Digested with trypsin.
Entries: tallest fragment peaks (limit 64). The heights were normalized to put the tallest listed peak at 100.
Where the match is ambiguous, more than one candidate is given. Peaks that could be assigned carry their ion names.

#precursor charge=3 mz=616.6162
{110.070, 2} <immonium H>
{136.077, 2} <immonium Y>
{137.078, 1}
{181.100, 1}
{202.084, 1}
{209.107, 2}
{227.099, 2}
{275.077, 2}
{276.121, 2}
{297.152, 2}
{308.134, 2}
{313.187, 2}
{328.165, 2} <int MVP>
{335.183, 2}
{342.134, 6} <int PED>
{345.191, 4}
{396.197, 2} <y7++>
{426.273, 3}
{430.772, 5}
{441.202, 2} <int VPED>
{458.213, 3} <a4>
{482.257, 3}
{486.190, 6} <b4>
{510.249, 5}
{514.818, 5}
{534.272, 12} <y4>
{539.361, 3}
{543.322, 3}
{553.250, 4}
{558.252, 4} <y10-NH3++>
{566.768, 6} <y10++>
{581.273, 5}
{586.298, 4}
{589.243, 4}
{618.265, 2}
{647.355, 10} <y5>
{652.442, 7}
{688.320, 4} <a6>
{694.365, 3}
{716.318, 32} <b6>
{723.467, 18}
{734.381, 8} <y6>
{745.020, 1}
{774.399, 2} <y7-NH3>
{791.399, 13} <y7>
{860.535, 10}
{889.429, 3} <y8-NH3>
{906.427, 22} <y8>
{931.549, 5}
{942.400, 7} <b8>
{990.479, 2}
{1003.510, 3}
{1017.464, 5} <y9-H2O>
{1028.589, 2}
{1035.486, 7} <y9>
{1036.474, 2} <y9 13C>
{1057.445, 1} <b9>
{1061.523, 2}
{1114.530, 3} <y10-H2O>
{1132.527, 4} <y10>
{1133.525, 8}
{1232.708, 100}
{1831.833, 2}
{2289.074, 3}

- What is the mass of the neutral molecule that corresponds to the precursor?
  Take the m/z, subtract 1.00728, multiply what remains by 3, and you get 1846.827 Da.

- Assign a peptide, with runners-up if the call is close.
  YNAHMVPEDGSLNC[Carbamidomethyl]LK
Probability correct: 99%
Other candidates: none in contention

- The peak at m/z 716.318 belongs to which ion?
  m/z 716.318: b6, the first 6 residues (YNAHMV), charge 1+.

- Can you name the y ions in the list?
  y4, y5, y6, y7, y8, y9 and y10.

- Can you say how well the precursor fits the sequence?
  Using the theoretical m/z of 616.6187, one obtains an error of -4.0 ppm.